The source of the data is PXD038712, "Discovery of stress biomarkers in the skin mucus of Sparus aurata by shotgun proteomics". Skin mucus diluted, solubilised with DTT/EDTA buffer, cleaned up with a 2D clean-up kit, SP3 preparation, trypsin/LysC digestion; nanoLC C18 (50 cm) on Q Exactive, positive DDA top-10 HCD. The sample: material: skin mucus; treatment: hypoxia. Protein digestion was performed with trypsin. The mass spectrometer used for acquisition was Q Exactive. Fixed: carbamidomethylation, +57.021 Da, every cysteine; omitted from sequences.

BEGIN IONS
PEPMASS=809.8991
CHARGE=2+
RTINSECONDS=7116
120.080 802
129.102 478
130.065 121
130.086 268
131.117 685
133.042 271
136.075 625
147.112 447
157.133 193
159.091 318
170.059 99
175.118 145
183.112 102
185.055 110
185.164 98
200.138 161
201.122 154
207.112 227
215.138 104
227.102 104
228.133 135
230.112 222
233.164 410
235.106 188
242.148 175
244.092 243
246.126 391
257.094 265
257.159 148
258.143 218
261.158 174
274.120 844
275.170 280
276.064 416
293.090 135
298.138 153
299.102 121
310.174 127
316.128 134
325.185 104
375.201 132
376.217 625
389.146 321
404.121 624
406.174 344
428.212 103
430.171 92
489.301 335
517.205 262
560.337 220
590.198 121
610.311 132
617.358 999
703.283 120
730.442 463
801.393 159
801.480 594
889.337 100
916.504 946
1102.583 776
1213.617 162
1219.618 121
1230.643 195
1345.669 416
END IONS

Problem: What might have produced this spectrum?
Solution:
#1 ICDQWDALGALTQK, 99%

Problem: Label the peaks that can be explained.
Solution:
- y1, 147.112
- y2, 275.170
- y3, 376.217
- y4, 489.301
- y5, 560.337
- y6, 617.358
- y7, 730.442
- y8, 801.480
- y9, 916.504
- y10, 1102.583
- y11, 1230.643
- y12, 1345.669
- b2, 274.120
- b3, 389.146
- b4, 517.205
- b5, 703.283
- y1-H2O, 129.102
- y1-NH3, 130.086
- y2-H2O, 257.159
- y2-NH3, 258.143
- y11-NH3, 1213.617
- a2, 246.126
- internal LT, 215.138
- internal TQ, 230.112
- internal ALG, 242.148
- internal DQ, 244.092
- internal CD, 276.064
- internal CDQ, 404.121
- internal DQW, 430.171
- internal CDQW, 590.198
- imm C(cam), 133.042
- imm W, 159.091

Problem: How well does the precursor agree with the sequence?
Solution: Referenced to the computed m/z of 809.8983, the error is +1.0 ppm.

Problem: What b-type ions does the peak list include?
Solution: b2, b3, b4 and b5.